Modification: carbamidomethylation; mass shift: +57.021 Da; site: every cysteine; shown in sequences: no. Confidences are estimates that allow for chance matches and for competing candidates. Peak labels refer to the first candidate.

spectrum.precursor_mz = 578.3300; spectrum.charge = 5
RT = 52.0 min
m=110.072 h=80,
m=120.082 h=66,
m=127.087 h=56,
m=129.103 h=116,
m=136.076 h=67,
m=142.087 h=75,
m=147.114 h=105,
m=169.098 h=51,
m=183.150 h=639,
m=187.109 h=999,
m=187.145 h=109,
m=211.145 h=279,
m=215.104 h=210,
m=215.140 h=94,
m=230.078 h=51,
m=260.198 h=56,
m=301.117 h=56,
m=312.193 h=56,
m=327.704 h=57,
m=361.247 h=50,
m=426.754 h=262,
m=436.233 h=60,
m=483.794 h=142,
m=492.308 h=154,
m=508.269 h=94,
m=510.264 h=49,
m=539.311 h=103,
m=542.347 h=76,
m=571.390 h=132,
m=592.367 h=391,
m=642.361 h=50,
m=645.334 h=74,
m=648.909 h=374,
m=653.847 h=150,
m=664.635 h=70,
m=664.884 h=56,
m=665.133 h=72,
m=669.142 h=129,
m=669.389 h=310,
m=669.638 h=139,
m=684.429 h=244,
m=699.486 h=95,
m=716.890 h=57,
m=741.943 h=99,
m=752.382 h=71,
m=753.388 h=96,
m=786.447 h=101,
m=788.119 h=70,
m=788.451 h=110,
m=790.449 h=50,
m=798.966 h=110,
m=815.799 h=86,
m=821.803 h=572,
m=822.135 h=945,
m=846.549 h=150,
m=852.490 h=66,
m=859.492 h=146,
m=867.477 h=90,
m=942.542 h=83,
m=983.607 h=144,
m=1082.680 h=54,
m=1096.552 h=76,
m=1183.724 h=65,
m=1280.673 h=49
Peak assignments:
147.114: y1 +K
260.198: y2 +L
361.247: y3 +T
571.390: y5 +PI
699.486: y6 +K
846.549: y7 +F
983.607: y8 +H
492.308: y8++
1082.680: y9 +V
1183.724: y10 +T
592.367: y10++
648.909: y11++ +I
684.429: y12++ +A
741.943: y13++ +D
798.966: y14++ +N
788.119: y21+++
821.803: y22+++ +T
859.492: y23+++ +I
215.104: b2 +DV
129.103: y1-H2O
483.794: y8-NH3++
790.449: y14-NH3++
752.382: b14-NH3++
187.109: a2
183.150: int. PI-CO
187.145: int. IT-CO
211.145: int. PI
215.140: int. IT
230.078: int. ND
301.117: int. NDA
312.193: int. PIT
110.072: H immonium
120.082: F immonium
788.451: y21+++ 13C
822.135: y22+++ 13C
Proposed sequence: DVPITSVRPTPQNDAITVHFKPITLK, probability 99%
Formula: C131H215N35O38; Matched intensity: 72%; Backbone bonds with an ion: 17 of 25; Organism: Homo sapiens; Precursor neutral mass: 2886.614 Da

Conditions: The origin of the sample is Homo sapiens. enzyme=trypsin. The experiment used HCD for fragmentation.